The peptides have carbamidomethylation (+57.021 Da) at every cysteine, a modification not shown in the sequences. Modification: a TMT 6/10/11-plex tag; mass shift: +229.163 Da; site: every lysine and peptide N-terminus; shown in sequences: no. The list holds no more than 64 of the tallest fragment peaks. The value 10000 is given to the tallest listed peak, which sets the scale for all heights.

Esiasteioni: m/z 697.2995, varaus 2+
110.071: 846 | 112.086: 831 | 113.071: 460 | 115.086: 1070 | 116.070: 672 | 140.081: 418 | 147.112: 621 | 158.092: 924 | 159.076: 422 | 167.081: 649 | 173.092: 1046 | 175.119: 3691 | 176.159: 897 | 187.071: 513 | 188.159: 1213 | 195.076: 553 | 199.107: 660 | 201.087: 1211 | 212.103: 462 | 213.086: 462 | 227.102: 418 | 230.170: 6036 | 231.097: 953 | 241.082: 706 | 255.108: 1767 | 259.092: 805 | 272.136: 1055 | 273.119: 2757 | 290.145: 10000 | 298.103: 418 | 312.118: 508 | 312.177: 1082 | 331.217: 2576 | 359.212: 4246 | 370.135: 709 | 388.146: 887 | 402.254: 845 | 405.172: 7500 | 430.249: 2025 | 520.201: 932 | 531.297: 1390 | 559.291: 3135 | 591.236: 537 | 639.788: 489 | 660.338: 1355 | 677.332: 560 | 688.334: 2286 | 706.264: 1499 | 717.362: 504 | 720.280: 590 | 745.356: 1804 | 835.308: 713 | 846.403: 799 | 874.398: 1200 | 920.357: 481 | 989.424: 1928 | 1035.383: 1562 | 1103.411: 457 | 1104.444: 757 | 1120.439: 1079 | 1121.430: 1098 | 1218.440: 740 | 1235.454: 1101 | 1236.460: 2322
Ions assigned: 290.15 [y2], 405.17 [y3], 230.17 [intact tag], 359.21 [b1], 559.29 [b3], 273.12 [y2-17], 331.22 [a1], 688.33 [b4], 430.25 [b2], 989.42 [b7], 745.36 [b5], 1035.38 [y9], 706.26 [y6], 531.30 [a3], 660.34 [a4], 201.09 [int(AE)], 874.40 [b6], 272.14 [y2-18], 173.09 [int(AE-28)], 231.10 [int(EE-28)], 520.20 [y4], 388.15 [y3-17], 402.25 [a2], 112.09 [imm R-17], 259.09 [int(EE)], 846.40 [a6], 1104.44 [b8], 835.31 [y7], 241.08 [int(EE-18)], 187.07 [int(EG)], 717.36 [a5], 159.08 [int(EG-28)]
Peptide call: EAEEGEDDRD, 99%
Modified residues: only the fixed ones
Chemical formula: C51[13C]4H85N14[15N]O27
Calculated mass: 1392.5844 Da
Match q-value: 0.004
Termini: one end was not made by the enzyme

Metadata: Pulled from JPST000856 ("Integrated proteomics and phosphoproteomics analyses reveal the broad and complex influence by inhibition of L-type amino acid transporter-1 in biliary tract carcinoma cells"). Sample from Homo sapiens. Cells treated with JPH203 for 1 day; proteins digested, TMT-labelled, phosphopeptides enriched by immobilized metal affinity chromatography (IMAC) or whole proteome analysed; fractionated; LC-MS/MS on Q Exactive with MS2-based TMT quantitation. Sample details: strain: KKU-100; material: biliary tract cancer cells; extract: whole proteome. Proteolysis: trypsin. Note that the instrument was Q Exactive.